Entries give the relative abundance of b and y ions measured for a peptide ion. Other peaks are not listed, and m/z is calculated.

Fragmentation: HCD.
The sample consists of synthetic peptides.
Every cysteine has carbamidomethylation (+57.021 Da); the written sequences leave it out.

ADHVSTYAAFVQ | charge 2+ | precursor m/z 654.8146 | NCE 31
147.076 : 100 y1
246.145 : 57 y2
324.130 : 13 b3
393.213 : 4 y3
423.199 : 24 b4
458.712 : 11 b9++
510.231 : 7 b5
532.246 : 3 b10++
611.278 : 7 b6
774.342 : 15 b7
845.379 : 41 b8
916.416 : 85 b9
1063.484 : 40 b10
1162.553 : 9 b11

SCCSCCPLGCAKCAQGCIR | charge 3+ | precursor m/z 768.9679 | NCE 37
175.119 : 27 y1
248.070 : 100 b2
288.203 : 6 y2
408.101 : 43 b3
448.234 : 8 y3
495.133 : 4 b4
496.742 : 9 y8++
505.255 : 34 y4
532.260 : 6 y9++
612.276 : 10 y10++
633.314 : 27 y5
640.786 : 33 y11++
697.328 : 15 y12++
704.351 : 49 y6
745.855 : 68 y13++
825.870 : 18 y14++
864.381 : 98 y7
905.886 : 6 y15++
949.402 : 10 y16++
992.476 : 49 y8
1029.417 : 7 y17++
1063.514 : 50 y9
1223.544 : 28 y10
1280.566 : 82 y11
1393.650 : 20 y12
1490.703 : 48 y13
1650.733 : 6 y14

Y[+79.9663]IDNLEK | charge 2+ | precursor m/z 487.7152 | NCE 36
147.113 : 46 y1
276.155 : 43 y2
357.121 : 14 b2
389.239 : 23 y3
503.282 : 36 y4
586.191 : 2 b4
618.309 : 100 y5
699.275 : 2 b5
731.393 : 19 y6

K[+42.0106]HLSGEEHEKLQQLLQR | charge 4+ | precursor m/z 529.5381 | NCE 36
175.119 : 35 y1
303.178 : 27 y2
308.172 : 65 b2
416.262 : 68 y3
421.256 : 17 b3
431.586 : 5 y10+++
529.346 : 100 y4
536.622 : 7 y13+++
545.252 : 15 b9++
565.309 : 6 b5
603.327 : 6 y15+++
646.875 : 16 y10++
649.013 : 16 y16+++
657.404 : 32 y5
694.352 : 20 b6
785.463 : 9 y6
804.429 : 8 y13++
823.394 : 16 b7
847.945 : 25 y14++
898.547 : 8 y7
904.487 : 6 y15++

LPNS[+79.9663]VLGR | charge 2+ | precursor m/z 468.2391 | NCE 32
175.119 : 29 y1
211.144 : 9 b2
232.140 : 14 y2
325.187 : 2 b3
345.224 : 22 y3
363.171 : 2 y6++
411.697 : 100 y7++
444.293 : 12 y4
611.291 : 8 y5
725.334 : 7 y6
822.387 : 9 y7